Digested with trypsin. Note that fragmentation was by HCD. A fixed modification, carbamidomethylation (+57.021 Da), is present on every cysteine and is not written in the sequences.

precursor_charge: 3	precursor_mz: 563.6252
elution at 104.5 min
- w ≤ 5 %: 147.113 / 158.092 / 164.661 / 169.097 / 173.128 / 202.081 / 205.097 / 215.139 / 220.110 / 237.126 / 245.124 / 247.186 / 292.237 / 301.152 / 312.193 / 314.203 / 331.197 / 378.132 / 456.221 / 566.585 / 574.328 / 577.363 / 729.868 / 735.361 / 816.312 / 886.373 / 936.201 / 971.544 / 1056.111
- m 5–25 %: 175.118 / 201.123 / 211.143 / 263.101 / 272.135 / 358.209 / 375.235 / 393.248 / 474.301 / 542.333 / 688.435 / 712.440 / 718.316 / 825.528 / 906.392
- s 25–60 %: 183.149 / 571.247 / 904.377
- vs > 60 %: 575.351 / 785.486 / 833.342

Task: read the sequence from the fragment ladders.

Precursor at m/z 563.6252 and 3+, hence neutral mass 1687.854 Da.

With water plus a proton (19.018) as the starting point, the y ladder from the C-terminus reads:
y1 175.118: +156.100 = R
y3 375.235: +200.117 = a gap consistent with L/I + S, or T + V
y4 474.301: +99.066 = V
y5 575.351: +101.050 = T
y6 688.435: +113.084 = L/I
y7 785.486: +97.051 = P
y9 971.544: +186.058 = a gap consistent with A + D, or E + G
Intact peptide (MH+) less the final y ion: 717.32 = a gap, not read here

b ions read from the N-terminal end; the starting point is a proton (1.007):
b2 272.135: +271.128 = a gap consistent with D + R
b4 456.221: +184.086 = a gap consistent with P + S
b5 571.247: +115.026 = D
b6 718.316: +147.069 = F
b7 833.342: +115.026 = D
b8 904.377: +71.035 = A

The steps fix [271.128][184.086]DFDAPLTV[200.117]R, where a mass stands for residues that they leave open. Mass does not tell L from I, so L stands for either.

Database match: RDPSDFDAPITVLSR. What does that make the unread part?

The gap of 271.128 is RD, calculated 271.128.
The gap of 184.086 is PS, calculated 184.085.
The gap of 200.117 is LS, calculated 200.116.
The whole peptide comes to 1687.853 Da, against 1687.854 measured.

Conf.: 99%
Fragment annotation:
158.092,y1-NH3
169.097,internal-AP
173.128,internal-TV-CO
175.118,y1
183.149,internal-PI-CO
201.123,internal-TV
211.143,internal-PI
215.139,internal-IT
245.124,y2-NH3
263.101,internal-DF
272.135,b2
312.193,internal-PIT
358.209,y3-NH3
375.235,y3
378.132,internal-DFD
393.248,y7 2+
456.221,b4
474.301,y4
571.247,b5
575.351,y5
688.435,y6
718.316,b6
785.486,y7
816.312,b7-NH3
833.342,b7
886.373,b8-H2O
904.377,b8
971.544,y9